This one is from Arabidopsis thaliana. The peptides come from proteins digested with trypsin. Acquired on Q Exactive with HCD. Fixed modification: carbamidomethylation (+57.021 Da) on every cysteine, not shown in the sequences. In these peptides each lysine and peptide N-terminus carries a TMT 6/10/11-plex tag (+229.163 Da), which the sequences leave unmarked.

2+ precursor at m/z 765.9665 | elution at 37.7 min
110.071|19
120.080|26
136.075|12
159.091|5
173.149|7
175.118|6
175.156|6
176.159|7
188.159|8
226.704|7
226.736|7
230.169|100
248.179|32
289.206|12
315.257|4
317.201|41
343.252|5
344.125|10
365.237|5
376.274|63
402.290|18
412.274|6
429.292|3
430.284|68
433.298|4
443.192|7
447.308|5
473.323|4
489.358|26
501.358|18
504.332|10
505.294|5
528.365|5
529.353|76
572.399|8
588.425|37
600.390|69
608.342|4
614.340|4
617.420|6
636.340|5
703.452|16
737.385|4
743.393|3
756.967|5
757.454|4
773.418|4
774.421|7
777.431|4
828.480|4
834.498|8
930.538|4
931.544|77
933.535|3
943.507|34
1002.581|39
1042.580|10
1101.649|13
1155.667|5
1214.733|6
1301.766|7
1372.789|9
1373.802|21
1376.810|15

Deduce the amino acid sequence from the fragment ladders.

Precursor: m/z 765.9665; charge: 2+; neutral mass: 1529.918 Da.

y series, reading in from the C-terminus, initial value water plus a proton (19.018):
y1 376.274: +357.256 = K(+229.16)
y2 489.358: +113.084 = L/I
y3 588.425: +99.067 = V
y4 703.452: +115.027 = D
y5 834.498: +131.046 = M
y6 931.544: +97.046 = P
y7 1002.581: +71.037 = A
y8 1101.649: +99.068 = V
y9 1214.733: +113.084 = L/I
The gap from the last y ion to the whole peptide (MH+) is 316.19, which corresponds to S with the terminal +229.16

For the b series, read from the N-terminus and start from a proton (1.007):
b1 317.201: +316.194 = S with the terminal +229.16
b2 430.284: +113.083 = L/I
b3 529.353: +99.069 = V
b4 600.390: +71.037 = A
b6 828.480: +228.090 = a gap consistent with M + P, or N + N
b7 943.507: +115.027 = D
b8 1042.580: +99.073 = V
b9 1155.667: +113.087 = L/I
How far from the last b ion to MH+ minus water? 357.25 = K(+229.16)

Peptide: SLVAPMDVLK | calculated mass: 1529.926 Da. The mass differences alone cannot distinguish L from I.

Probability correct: 0.99
Annotation:
  230.169 whole tag
  931.544 y6
  529.353 b3
  600.390 b4
  430.284 b2
  376.274 y1
  317.201 b1
  1002.581 y7
  588.425 y3
  943.507 b7
  489.358 y2
  402.290 a2
  501.358 a3
  703.452 y4
  1101.649 y8
  289.206 a1
  344.125 int PMD
  1042.580 b8
  572.399 a4
  834.498 y5
  443.192 int PMDV
  1214.733 y9
  412.274 b2-H2O
  1155.667 b9
  756.967 parent-H2O^2+
  757.454 parent-NH3^2+
  828.480 b6